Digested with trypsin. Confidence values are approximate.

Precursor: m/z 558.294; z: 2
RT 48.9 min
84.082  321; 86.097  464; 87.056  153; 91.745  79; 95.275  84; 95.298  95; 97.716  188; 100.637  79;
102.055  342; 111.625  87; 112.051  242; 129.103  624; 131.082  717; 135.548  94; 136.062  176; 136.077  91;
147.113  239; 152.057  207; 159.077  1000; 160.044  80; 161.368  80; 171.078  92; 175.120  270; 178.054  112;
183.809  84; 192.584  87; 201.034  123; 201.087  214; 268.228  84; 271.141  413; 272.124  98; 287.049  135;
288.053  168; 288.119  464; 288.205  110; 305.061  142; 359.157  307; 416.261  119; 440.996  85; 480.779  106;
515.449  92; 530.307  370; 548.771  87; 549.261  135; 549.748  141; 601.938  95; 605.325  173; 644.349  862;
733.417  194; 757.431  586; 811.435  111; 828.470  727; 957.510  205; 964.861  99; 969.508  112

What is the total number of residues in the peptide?
Length: 10 residues.

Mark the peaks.
175.120 -> y1, 288.205 -> y2, 416.261 -> y3, 530.307 -> y4, 644.349 -> y5, 757.431 -> y6, 828.470 -> y7, 957.510 -> y8, 159.077 -> b2, 288.119 -> b3, 359.157 -> b4, 811.435 -> y7-17, 131.082 -> a2, 201.087 -> AE internal, 272.124 -> AEA internal, 86.097 -> L/I immonium, 87.056 -> N immonium, 102.055 -> E immonium

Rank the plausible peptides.
SAEALNNQIR, probability 99%

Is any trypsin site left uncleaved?
No site was missed.